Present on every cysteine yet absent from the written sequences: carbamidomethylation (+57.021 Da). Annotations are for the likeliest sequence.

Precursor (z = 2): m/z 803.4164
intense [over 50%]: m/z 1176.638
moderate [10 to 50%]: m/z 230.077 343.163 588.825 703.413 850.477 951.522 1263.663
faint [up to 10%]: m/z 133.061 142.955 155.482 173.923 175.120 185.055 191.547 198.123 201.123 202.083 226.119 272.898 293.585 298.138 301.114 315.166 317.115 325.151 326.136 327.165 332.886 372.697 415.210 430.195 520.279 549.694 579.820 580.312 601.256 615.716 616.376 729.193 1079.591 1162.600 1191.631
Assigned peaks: 175.120 y1 | 198.123 internal PQ-28 | 201.123 internal LS | 202.083 a2 | 226.119 internal PQ | 230.077 b2 | 315.166 a3 | 325.151 b3-18 | 326.136 b3-17 | 327.165 internal PQT | 343.163 b3 | 430.195 b4 | 579.820 y11-18^2+ | 580.312 y11-17^2+ | 588.825 y11^2+ | 616.376 y6 | 703.413 y7 | 850.477 y8 | 951.522 y9 | 1079.591 y10 | 1176.638 y11 | 1263.663 y12
Match: NDLSPQTFSGLASLR - confident, 99%
Elemental formula: C69H112N20O24
Calculated monoisotopic mass: 1604.8158 Da
Mass error: +1.5 ppm
Matched intensity: 85%
Protein match: Inositol hexakisphosphate and diphosphoinositol-pentakisphosphate kinase (LOC113491732, A0A7E5V8R7)
Position in protein: 1351-1365
Organism: Trichoplusia ni
Order not fixed by the main ion series: N1-D2, G10-L14

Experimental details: The study's record names Spodoptera frugiperda and Trichoplusia ni. Recorded for this sample: strain: High Five; material: cells; extract: tryptic peptides, high pH reversed-phase prefractionated; method: MaxQuant Andromeda peak list, HCD FTMS. Digested with trypsin. The peak lists were processed by MaxQuant, which moves fragments of known charge to their 1+ m/z.